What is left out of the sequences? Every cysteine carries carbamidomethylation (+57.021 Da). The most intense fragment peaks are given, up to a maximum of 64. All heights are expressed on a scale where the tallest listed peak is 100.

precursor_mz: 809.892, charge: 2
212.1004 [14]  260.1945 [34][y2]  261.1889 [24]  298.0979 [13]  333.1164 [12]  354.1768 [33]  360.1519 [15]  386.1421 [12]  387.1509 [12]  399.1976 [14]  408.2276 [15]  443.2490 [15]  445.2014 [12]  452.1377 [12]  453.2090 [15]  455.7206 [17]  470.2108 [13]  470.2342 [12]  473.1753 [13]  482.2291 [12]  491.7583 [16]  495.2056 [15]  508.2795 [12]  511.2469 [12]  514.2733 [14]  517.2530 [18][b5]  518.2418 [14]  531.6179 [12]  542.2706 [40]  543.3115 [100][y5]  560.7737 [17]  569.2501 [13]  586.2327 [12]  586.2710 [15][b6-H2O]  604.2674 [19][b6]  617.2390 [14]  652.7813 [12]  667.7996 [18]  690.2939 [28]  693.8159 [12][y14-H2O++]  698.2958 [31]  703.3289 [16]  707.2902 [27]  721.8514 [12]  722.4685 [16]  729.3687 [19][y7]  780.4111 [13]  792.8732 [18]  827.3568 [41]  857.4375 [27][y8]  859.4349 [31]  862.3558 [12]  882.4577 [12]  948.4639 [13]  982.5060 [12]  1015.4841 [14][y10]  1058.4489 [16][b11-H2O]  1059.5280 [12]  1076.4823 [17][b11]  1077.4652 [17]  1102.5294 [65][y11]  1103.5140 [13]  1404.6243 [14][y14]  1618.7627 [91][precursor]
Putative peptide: LTACASSAQGEPGEIK
Match probability: 0.70
Next best: none of these (0.30)
Neutral mass: 1617.769 Da

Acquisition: The sample was taken from Caulobacter vibrioides NA1000. Protein digestion was performed with trypsin. Spectra from timsTOF Pro.